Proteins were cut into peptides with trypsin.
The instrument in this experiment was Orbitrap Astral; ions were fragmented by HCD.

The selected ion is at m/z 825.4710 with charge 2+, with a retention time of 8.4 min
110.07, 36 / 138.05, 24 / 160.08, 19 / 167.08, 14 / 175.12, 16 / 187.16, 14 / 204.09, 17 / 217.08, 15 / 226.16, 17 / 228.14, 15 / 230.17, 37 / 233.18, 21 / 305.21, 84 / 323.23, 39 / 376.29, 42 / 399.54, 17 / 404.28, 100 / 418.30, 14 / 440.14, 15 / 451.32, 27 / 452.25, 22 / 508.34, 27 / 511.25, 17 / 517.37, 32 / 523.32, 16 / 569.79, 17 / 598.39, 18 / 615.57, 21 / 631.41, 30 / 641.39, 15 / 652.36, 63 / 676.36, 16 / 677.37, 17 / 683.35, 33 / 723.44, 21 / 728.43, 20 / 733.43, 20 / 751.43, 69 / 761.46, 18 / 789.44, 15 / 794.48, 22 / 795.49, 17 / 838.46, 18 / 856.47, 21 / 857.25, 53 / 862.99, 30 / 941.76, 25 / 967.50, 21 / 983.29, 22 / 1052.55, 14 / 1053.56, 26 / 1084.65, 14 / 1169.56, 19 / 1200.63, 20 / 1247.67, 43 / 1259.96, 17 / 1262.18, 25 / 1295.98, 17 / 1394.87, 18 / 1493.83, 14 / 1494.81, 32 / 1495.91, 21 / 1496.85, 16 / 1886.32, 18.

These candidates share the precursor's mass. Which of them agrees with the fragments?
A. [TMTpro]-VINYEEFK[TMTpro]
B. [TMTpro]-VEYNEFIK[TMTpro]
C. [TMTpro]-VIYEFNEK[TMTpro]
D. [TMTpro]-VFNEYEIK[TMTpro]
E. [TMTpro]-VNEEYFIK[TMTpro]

The answer is A, [TMTpro]-VINYEEFK[TMTpro].

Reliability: 99%
Annotated peaks:
  404.28 b1
  305.21 intact tag
  376.29 a1
  517.37 b2
  631.41 b3
  451.32 y1
  794.48 b4
  856.47 y4
  838.46 y4-H2O
  598.39 y2
  1052.55 b6